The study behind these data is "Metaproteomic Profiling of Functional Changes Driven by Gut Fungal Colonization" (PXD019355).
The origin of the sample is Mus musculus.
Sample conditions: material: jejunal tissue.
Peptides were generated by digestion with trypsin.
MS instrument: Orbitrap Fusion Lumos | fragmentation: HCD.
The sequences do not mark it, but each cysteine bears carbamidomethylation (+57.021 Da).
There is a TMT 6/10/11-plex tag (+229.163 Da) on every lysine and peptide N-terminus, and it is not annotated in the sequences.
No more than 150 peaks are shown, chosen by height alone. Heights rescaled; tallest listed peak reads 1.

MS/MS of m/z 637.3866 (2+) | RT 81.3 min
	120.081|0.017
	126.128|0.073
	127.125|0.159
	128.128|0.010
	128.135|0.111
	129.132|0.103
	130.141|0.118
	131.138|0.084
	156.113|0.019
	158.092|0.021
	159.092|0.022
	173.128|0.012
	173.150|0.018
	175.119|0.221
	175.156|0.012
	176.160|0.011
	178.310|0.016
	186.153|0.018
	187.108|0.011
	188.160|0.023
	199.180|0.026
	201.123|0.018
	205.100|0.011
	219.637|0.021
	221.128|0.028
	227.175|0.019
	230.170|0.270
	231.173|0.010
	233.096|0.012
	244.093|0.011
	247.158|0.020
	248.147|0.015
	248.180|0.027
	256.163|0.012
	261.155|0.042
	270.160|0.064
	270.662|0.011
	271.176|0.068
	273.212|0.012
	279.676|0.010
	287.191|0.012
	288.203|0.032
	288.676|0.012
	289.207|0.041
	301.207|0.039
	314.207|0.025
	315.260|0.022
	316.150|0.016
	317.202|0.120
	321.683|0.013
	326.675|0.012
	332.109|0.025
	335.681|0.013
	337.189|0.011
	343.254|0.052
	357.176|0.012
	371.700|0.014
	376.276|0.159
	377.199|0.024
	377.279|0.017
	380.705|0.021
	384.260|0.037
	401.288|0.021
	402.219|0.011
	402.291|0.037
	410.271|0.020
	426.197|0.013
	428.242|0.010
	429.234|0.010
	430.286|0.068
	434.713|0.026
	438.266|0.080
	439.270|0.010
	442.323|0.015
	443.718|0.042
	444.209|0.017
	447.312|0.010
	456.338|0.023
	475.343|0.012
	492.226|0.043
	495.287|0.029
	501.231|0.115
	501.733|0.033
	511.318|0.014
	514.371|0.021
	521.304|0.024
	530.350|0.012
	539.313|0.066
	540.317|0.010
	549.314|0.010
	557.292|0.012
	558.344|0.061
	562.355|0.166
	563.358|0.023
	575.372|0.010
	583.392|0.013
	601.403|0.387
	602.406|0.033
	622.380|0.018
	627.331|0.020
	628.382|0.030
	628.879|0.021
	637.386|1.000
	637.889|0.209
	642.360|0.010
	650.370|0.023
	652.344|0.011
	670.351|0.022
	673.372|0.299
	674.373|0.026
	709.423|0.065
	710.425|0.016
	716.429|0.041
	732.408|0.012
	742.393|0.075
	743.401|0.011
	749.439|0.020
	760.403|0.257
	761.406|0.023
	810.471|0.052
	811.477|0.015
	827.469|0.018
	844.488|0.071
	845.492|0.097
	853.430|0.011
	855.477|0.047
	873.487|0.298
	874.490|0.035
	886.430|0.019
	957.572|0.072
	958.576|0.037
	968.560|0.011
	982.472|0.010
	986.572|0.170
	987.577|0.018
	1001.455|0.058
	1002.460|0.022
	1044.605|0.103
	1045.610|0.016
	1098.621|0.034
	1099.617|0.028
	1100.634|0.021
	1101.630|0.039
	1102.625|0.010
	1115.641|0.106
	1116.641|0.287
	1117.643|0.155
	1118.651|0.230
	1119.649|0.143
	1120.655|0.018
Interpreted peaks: 175.119: y_1 +R; 288.203: y_2 +I; 401.288: y_3 +L; 514.371: y_4 +L; 601.403: y_5 +S; 301.207: y_5 2+; 716.429: y_6 +D; 844.488: y_7 +Q; 957.572: y_8 +I; 317.202: b_1 +S; 430.286: b_2 +I; 558.344: b_3 +Q; 673.372: b_4 +D; 760.403: b_5 +S; 873.487: b_6 +L; 986.572: b_7 +L; 158.092: y_1-NH3; 271.176: y_2-NH3; 384.260: y_3-NH3; 583.392: y_5-H2O; 827.469: y_7-NH3; 742.393: b_5-H2O; 855.477: b_6-H2O; 968.560: b_7-H2O; 289.207: a_1; 402.291: a_2; 530.350: a_3; 732.408: a_5; 845.492: a_6; 958.576: a_7; 628.382: p-H2O 2+; 637.386: p 2+; 173.128: internal SL-CO; 199.180: internal LL-CO; 201.123: internal SL; 227.175: internal LL; 244.093: internal QD; 314.207: internal SLL; 316.150: internal DSL; 357.176: internal IQD; 429.234: internal DSLL; 444.209: internal IQDS; 230.170: whole tag; 126.128: reporter; 127.125: reporter; 128.128: reporter; 128.135: reporter; 129.132: reporter; 130.141: reporter; 131.138: reporter; 231.173: whole tag M+1; 602.406: y_5 M+1; 628.879: p-H2O 2+ M+1; 637.889: p 2+ M+1; 674.373: b_4 M+1; 743.401: b_5-H2O M+1; 761.406: b_5 M+1; 874.490: b_6 M+1; 987.577: b_7 M+1
Matches: {"SIQDSLLIR": "99%"}
PTMs: only the fixed ones; Chemical formula: C53[13C]4H101N14[15N]O17; Matched intensity: 61%; Organism: Mus musculus; Measured neutral mass: 1272.759 Da; Order not shown by the fragments: none